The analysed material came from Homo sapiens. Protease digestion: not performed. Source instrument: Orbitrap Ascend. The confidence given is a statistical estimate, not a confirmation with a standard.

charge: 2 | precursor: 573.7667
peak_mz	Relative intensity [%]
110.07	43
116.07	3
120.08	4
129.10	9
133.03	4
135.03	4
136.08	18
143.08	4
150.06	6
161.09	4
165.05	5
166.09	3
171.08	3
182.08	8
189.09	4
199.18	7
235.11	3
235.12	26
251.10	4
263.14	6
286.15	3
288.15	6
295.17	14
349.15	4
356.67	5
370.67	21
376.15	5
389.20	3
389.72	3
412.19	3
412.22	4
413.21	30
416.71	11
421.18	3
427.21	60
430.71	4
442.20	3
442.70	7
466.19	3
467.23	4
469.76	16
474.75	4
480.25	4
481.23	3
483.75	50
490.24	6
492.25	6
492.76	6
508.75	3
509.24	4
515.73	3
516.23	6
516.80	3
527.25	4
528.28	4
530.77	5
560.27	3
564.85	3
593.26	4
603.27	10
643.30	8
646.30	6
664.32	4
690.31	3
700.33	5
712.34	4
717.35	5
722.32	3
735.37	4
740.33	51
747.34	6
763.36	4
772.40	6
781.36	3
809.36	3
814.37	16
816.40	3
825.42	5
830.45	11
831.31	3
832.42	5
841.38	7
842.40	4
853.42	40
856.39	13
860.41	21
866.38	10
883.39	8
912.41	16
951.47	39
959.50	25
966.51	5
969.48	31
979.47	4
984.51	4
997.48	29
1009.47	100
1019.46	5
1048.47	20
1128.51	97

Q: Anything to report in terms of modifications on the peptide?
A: Negative.

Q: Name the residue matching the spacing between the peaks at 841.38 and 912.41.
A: The residue mass of alanine (A) is 71.04, which matches the gap of 71.03.

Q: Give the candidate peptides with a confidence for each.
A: HPADKDYGLM (confidence 99%)

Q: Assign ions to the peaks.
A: {"imm H": 110.07, "imm Y": 136.08, "y1": 150.06, "b2": 235.12, "y2": 263.14, "b3-H2O": 288.15, "y7-H2O(2+)": 412.19, "internal PADK": 412.22, "b4": 421.18, "b8(2+)": 442.70, "b9-H2O(2+)": 490.24, "internal PADKD": 527.25, "b6-H2O": 646.30, "internal PADKDY": 690.31, "b7-H2O": 809.36, "y7": 841.38, "b8-H2O": 866.38, "y8": 912.41, "a9": 969.48, "b9-H2O": 979.47, "b9": 997.48, "y9": 1009.47}
Further peaks fit a co-eluting peptide: STEERHLLY [z=2] - y1 182.08, b2 189.09, y2 295.17, b5 603.27, b6 740.33, y6 830.45, b7 853.42, y7 959.50, b8 966.51